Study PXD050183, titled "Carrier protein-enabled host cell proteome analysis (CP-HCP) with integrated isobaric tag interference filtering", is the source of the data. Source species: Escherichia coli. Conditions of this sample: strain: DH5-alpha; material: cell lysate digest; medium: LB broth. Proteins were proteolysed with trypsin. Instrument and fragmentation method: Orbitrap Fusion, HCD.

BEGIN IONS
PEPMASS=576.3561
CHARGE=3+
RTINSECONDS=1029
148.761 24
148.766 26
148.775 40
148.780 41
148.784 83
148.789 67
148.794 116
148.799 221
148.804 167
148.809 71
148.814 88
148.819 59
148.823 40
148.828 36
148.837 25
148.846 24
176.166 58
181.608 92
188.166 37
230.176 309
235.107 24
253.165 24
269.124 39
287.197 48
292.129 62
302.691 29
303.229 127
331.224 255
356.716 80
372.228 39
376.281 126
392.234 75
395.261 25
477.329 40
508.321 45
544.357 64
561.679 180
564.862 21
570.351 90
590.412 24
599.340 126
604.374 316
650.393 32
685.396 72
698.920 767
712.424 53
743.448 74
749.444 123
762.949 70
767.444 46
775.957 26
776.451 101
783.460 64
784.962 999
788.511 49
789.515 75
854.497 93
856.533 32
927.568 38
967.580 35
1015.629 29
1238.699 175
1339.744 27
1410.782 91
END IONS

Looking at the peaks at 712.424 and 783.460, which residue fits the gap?
The two peaks differ by 71.036; this matches alanine (A), residue mass 71.037.

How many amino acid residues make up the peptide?
Residues: 12.

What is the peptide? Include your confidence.
[+229.1629]-TPGNIAAIRPMK[+229.1629] (0.99)

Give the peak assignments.
269.124 is int PGN | 302.691 is y3^2 | 303.229 is a1 | 331.224 is b1 | 372.228 is y4-NH3^2 | 376.281 is y1 | 508.321 is y7^2 | 564.862 is y8^2 | 570.351 is p-H2O^3 | 599.340 is b4 | 604.374 is y3 | 650.393 is y10^2 | 698.920 is y11^2 | 712.424 is b5 | 743.448 is y4-NH3 | 783.460 is b6 | 854.497 is b7 | 856.533 is y5-NH3 | 927.568 is y6-NH3 | 967.580 is b8 | 1015.629 is y7

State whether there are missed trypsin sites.
No, none.

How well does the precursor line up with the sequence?
Calculated m/z: 576.3516; error: +7.8 ppm.

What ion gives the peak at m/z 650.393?
mz=650.393; ion=y10^2; description=the last 10 residues (GNIAAIRPMK), charge 2+

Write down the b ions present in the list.
b1, b4, b5, b6, b7 and b8.